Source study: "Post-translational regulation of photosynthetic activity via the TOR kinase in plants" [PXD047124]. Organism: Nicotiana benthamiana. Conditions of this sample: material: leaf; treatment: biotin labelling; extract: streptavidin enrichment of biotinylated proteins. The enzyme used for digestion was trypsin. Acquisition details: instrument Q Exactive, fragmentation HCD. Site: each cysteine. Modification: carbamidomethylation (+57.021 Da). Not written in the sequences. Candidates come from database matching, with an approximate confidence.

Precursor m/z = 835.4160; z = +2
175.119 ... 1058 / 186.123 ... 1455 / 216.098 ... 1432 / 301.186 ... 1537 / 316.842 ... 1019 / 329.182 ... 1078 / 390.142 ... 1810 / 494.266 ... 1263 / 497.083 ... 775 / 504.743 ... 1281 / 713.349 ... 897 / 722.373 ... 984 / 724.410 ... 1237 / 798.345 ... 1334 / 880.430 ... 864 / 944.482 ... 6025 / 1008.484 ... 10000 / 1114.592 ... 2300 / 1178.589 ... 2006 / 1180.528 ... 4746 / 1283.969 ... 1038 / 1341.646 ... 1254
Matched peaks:
- 175.119: y1
- 216.098: b3
- 301.186: a4
- 329.182: b4
- 504.743: y8^2
- 798.345: y6
- 944.482: y8-64
- 1008.484: y8
- 1114.592: y10-64
- 1178.589: y10
- 1341.646: y11
Candidate peptides:
1. ASGLYGLPLSPM[Oxidation]EYR: 90%
Modified residues: oxidation on M12 | Monoisotopic mass: 1668.8181 Da | Bonds covered: 6 of 14 | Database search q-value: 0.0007 | Precursor neutral mass: 1668.817 Da